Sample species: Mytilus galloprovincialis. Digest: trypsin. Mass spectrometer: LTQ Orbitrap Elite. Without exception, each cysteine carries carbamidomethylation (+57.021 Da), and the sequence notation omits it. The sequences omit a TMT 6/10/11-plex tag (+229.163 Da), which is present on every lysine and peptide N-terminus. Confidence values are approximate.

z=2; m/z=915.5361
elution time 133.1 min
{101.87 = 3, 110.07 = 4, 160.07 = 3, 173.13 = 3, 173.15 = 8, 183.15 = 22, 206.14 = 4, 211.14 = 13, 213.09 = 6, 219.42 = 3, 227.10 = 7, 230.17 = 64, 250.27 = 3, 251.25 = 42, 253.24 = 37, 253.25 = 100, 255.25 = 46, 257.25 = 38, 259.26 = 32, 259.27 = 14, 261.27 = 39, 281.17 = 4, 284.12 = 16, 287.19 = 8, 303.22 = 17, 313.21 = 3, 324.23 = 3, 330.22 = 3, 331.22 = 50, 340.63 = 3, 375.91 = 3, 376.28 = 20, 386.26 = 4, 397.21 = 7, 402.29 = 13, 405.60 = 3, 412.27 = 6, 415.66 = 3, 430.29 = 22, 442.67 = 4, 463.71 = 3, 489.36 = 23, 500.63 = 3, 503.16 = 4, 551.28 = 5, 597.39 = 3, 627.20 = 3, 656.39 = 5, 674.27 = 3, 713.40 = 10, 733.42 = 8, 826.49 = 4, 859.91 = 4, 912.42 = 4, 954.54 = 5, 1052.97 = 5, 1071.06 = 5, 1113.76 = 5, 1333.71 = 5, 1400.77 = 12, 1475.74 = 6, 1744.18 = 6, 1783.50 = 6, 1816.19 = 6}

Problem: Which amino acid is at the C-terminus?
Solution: Residue: lysine (K).

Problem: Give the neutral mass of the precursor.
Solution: M = (m/z − 1.00728) × 2 = 1829.058 Da.

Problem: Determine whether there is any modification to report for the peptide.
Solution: The answer is no.

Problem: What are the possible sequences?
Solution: TVPEGLATVEDIK
How sure: 99%

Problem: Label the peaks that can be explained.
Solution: 230.17 is whole tag; 284.12 is internal-PEG; 303.22 is a1; 331.22 is b1; 376.28 is y1; 397.21 is internal-PEGL; 402.29 is a2; 412.27 is b2-H2O; 430.29 is b2; 489.36 is y2; 656.39 is b4; 713.40 is b5; 733.42 is y4; 826.49 is b6; 1400.77 is y11

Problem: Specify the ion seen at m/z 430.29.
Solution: Peak m/z 430.29 -> b2: the first 2 residues (TV), charge 1+.